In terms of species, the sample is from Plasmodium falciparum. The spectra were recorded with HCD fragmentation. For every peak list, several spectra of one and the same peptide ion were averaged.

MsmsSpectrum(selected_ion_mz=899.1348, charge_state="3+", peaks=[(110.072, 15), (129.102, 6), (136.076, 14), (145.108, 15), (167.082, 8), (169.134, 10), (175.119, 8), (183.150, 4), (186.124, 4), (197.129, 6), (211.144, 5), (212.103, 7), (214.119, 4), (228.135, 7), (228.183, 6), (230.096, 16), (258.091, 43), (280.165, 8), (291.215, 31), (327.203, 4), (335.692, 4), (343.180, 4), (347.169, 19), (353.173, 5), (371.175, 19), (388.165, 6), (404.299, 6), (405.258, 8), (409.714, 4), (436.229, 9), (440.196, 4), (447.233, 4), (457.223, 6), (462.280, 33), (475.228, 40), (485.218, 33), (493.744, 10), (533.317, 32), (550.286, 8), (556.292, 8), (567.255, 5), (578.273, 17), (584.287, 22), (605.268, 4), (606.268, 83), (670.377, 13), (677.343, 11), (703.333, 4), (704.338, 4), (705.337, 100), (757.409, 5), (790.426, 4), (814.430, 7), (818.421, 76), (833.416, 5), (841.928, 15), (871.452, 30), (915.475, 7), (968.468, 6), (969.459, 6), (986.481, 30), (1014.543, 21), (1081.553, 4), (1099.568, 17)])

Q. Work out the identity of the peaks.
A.
291.215	y1 +K(itraq4)
405.258	y2 +N
462.280	y3 +G
533.317	y4 +A
670.377	y5 +H
335.692	y5^2
757.409	y6 +S
814.430	y7 +G
871.452	y8 +G
436.229	y8^2
347.169	b2 +(itraq4)-SD
475.228	b3 +Q
606.268	b4 +M
705.337	b5 +V
818.421	b6 +L
915.475	b7 +P
1014.543	b8 +V
968.468	y9-NH3
1081.553	y10-NH3
447.233	a3
578.273	a4
677.343	a5
790.426	a6
169.134	int. PV-CO
183.150	int. LP-CO
186.124	int. NV-CO
197.129	int. PV
211.144	int. LP
214.119	int. NV
228.135	int. LN
230.096	int. PC(cam)-CO
258.091	int. PC(cam)
327.203	int. LNV
371.175	int. PC(cam)L
388.165	int. C(cam)LN
485.218	int. PC(cam)LN
584.287	int. PC(cam)LNV
110.072	imm(H)
145.108	tag ion
969.459	y9-NH3+i

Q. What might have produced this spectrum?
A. (itraq4)-SDQMVLPVPC(cam)LNVINGGSHAGNK(itraq4) - high, 99%

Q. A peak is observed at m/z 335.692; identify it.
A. The peak at m/z 335.692 comes from y5^2, that is, the last 5 residues (HAGNK), charge 2+.

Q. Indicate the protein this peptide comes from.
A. Enolase (ENO, Q8IJN7), residues 148 to 170.

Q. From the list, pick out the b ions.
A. b2, b3, b4, b5, b6, b7 and b8.

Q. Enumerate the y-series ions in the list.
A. y1, y2, y3, y4, y5, y6, y7 and y8.